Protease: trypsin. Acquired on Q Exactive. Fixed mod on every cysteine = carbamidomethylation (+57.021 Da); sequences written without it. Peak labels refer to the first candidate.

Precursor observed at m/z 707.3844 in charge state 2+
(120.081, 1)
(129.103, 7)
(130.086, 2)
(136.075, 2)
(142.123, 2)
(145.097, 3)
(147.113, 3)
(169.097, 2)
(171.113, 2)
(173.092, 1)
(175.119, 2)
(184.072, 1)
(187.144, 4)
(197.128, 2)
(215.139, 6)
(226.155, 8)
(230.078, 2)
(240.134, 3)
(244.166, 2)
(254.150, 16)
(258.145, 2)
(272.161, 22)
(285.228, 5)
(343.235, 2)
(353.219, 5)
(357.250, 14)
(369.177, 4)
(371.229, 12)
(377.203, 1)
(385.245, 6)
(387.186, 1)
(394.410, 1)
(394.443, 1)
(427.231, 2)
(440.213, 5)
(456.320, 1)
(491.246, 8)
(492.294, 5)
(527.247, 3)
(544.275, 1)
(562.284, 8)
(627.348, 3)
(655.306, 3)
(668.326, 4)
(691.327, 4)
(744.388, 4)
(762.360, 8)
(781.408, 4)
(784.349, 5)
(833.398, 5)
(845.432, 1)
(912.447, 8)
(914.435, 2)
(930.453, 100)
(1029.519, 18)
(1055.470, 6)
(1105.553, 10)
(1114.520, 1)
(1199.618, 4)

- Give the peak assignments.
  - y1, 147.113
- y4, 491.246
- y5, 562.284
- y6, 691.327
- y7, 762.360
- y8, 833.398
- y9, 930.453
- y10, 1029.519
- y12, 1199.618
- b2, 215.139
- b3, 272.161
- b4, 385.245
- y1-H2O, 129.103
- y1-NH3, 130.086
- y2-H2O, 258.145
- y3-NH3, 387.186
- y5-H2O, 544.275
- y9-H2O, 912.447
- b2-H2O, 197.128
- b3-H2O, 254.150
- a2, 187.144
- a3, 244.166
- a4, 357.250
- int PA, 169.097
- int GI, 171.113
- int PAA, 240.134
- int PAAE, 369.177
- int TGIV, 371.229
- int PAAEA, 440.213
- int PAAEAS, 527.247

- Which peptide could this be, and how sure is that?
  #1 ITGIVPAAEASQEK	0.99